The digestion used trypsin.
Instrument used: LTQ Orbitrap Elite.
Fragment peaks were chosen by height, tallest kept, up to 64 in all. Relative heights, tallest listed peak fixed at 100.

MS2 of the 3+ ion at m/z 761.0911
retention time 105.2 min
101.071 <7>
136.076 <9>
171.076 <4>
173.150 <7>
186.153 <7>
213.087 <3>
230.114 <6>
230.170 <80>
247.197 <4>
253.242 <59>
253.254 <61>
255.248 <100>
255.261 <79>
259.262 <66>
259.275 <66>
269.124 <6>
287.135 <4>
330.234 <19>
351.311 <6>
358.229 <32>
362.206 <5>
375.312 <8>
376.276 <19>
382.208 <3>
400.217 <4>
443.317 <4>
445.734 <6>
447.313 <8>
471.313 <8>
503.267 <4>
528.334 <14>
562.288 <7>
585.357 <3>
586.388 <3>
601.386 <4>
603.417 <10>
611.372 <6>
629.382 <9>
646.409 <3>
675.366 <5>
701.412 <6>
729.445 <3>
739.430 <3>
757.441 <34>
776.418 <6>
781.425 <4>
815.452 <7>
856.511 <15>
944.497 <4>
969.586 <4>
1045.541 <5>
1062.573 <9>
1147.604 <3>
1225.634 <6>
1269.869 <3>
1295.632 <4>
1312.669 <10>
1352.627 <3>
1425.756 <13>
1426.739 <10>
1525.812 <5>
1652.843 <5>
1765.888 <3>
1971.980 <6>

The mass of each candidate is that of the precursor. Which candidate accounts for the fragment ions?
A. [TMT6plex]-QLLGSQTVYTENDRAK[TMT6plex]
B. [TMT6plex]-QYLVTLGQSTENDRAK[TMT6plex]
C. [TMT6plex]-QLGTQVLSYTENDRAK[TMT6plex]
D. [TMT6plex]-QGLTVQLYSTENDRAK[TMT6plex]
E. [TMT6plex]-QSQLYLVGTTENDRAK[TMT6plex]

[TMT6plex]-QLGTQVLSYTENDRAK[TMT6plex], candidate C. Matched b and y ion counts: 9 for A, 5 for B, 14 for C, 11 for D and 5 for E.

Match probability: 99%
Identified fragments: 101.071 is Q immonium, 136.076 is Y immonium, 230.170 is whole tag, 269.124 is internal-GTQ-H2O, 287.135 is internal-GTQ, 330.234 is a1, 358.229 is b1, 376.276 is y1, 400.217 is internal-LGTQ, 443.317 is a2, 447.313 is y2, 471.313 is b2, 528.334 is b3, 586.388 is y3-NH3, 601.386 is a4, 603.417 is y3, 611.372 is b4-H2O, 629.382 is b4, 701.412 is y4-NH3, 729.445 is a5, 739.430 is b5-H2O, 757.441 is b5, 815.452 is y5-NH3, 856.511 is b6, 944.497 is y6-NH3, 969.586 is b7, 1045.541 is y7-NH3, 1062.573 is y7, 1225.634 is y8, 1295.632 is y9-NH3, 1312.669 is y9, 1425.756 is y10